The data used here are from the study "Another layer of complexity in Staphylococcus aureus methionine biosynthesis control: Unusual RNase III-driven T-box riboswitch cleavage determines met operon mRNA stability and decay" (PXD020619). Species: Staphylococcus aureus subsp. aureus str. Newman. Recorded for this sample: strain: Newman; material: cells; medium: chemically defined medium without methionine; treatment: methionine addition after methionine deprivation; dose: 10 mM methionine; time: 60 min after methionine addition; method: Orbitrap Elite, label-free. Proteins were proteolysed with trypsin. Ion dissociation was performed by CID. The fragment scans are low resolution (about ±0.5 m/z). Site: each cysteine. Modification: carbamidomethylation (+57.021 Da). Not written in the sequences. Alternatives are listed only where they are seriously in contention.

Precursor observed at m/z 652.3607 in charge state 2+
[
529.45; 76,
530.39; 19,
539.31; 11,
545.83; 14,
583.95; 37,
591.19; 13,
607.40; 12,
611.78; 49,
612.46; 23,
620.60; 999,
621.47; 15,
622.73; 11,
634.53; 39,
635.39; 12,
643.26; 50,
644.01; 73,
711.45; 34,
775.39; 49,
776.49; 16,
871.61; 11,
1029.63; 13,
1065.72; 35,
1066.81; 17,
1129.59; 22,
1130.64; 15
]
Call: RM[Oxidation]EQVDLIKR (prob. 90%)
Chemical formula: C54H98N18O17S | Mass error: -0.7 ppm | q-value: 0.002 | Protein match: HTH-type transcriptional regulator MgrA (mgrA, P0C1S0) | Taxon: Staphylococcus aureus | Stretches of unproven order: R1-D6, L7-R10
Explained peaks:
- y(4), 529.45
- b(6), 775.39
- y(4) iso1, 530.39
- b(6) iso1, 776.49